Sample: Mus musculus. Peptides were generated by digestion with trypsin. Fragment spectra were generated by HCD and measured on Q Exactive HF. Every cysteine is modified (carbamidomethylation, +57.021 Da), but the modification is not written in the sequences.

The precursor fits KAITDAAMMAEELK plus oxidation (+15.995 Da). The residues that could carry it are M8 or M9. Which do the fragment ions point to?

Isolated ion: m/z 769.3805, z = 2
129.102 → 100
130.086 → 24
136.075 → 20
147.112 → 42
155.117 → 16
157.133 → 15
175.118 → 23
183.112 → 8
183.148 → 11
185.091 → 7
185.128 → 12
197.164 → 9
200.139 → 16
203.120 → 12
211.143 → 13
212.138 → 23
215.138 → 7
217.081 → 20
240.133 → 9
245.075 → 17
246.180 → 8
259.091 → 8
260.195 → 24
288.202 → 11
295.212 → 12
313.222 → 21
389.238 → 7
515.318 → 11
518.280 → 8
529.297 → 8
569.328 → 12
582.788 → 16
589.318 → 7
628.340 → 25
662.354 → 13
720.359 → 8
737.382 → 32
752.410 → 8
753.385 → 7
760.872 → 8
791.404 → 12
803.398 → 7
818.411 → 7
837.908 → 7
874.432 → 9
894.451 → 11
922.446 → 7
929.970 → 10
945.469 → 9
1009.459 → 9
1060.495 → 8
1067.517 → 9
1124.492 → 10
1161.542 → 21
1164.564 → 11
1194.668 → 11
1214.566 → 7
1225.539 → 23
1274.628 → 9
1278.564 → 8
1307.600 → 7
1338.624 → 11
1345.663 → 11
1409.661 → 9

Placement on M8 fits y6+ at 720.359 and b8+ at 818.411; placement on M9 does not. The peptide is KAITDAAM[+15.9949]MAEELK, with the modification on M8.

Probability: 98%
Fragment ions: 129.102 y1-H2O+; 130.086 y1-NH3+; 147.112 y1+; 183.112 b2-NH3+; 200.139 b2+; 260.195 y2+; 295.212 b3-H2O+; 313.222 b3+; 389.238 y3+; 518.280 y4+; 529.297 b5+; 589.318 y5+; 720.359 y6+; 737.382 p-CH4SO++; 760.872 p-NH3++; 803.398 y7-CH4SO+; 818.411 b8+; 874.432 y8-CH4SO+; 945.469 y9-CH4SO+; 1009.459 y9+; 1060.495 y10-CH4SO+; 1124.492 y10+; 1161.542 y11-CH4SO+; 1214.566 b12-CH4SO+; 1225.539 y11+; 1274.628 y12-CH4SO+; 1278.564 b12+; 1338.624 y12+; 1345.663 y13-CH4SO+; 1409.661 y13+